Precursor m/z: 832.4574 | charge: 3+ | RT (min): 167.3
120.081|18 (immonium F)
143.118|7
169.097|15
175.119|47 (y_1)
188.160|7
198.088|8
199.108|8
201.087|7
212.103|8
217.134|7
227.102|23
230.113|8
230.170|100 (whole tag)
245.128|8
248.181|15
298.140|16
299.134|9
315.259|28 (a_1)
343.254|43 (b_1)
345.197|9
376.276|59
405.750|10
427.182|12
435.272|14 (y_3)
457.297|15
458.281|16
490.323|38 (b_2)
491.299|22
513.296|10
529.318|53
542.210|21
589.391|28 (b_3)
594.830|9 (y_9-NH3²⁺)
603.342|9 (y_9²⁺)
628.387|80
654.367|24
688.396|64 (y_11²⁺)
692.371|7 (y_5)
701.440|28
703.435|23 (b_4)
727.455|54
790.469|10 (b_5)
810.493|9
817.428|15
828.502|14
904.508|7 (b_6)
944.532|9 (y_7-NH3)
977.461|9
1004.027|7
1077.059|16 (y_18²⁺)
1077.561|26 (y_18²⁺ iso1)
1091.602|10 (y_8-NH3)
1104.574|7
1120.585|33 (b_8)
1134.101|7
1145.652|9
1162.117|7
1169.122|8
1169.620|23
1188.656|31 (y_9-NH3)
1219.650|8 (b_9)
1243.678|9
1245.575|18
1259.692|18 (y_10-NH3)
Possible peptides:
#1 (tmt)-IFVNSNTDVAPFLRQEFIR (near certain, 99%)
Mods: a TMT 6/10/11-plex tag on the N-terminus | Molecular formula: C112[13C]4H180N29[15N]O31 | Theoretical neutral mass: 2494.3535 Da | Share of listed intensity explained: 46% | Cleavages seen: 12 of 18 | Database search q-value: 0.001 | Measured neutral mass: 2494.350 Da | Residues the ladder does not order: T7-D8, P11-R14, Q15-E16, F17-I18

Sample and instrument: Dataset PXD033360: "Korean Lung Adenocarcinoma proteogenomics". The sample derives from Homo sapiens. The sample: material: lung tissue; clinical group: never-smoker lung adenocarcinoma without EGFR or ALK alteration; extract: tryptic peptides, high-pH reversed-phase fraction, global proteome; fraction: 22. Protein digestion was performed with trypsin. Setup: Q Exactive, HCD.